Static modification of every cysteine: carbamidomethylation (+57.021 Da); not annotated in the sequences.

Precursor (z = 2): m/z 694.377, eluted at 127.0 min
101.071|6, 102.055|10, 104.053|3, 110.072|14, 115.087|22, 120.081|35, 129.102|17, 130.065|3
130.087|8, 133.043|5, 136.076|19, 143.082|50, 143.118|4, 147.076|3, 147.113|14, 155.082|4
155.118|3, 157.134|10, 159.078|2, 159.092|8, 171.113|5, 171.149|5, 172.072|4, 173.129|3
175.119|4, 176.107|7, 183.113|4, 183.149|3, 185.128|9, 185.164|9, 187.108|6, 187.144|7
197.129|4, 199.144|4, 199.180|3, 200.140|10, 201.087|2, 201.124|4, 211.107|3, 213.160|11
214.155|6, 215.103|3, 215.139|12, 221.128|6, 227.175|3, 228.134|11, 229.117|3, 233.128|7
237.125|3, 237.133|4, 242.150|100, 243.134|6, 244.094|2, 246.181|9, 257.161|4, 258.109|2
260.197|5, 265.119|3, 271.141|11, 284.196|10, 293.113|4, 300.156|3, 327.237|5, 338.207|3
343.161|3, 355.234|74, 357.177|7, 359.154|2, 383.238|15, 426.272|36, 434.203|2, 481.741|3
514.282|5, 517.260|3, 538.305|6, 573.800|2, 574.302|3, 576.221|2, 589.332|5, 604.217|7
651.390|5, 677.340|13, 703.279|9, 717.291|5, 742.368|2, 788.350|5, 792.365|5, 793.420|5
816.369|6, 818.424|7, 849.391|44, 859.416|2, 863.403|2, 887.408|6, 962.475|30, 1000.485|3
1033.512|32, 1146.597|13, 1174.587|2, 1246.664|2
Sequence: (carb)-VVLALGDYMHVK (0.90)
PTMs: carbamylation on the N-terminus
Elemental formula: C63H102N16O17S
Share of listed intensity explained: 65%
Cleavages seen: 11 of 11
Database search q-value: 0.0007
Neutral mass: 1386.739 Da
Matched peaks: y1 at 147.11; y2 at 246.18; y3 at 383.24; y4 at 514.28; y5 at 677.34; y6 at 792.37; y7 at 849.39; y8 at 962.48; y8^2+ at 481.74; y9 at 1033.51; y9^2+ at 517.26; y10 at 1146.60; y10^2+ at 573.80; b1 at 143.08; b2 at 242.15; b3 at 355.23; b4 at 426.27; y1-18 at 129.10; y1-17 at 130.09; a1 at 115.09; a2 at 214.16; a3 at 327.24; int LG-28 at 143.12; int LA-28 at 157.13; int LG at 171.11; int LA at 185.13; int VL-28 at 185.16; int VL at 213.16; int HV at 237.13; int VLA at 284.20; int ALGD at 357.18; immonium M at 104.05; immonium H at 110.07; immonium Y at 136.08

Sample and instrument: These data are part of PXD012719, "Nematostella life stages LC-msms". Species sampled: Nematostella vectensis. The proteins underwent trypsin digestion. The spectra come from Q Exactive, and fragmentation was by HCD.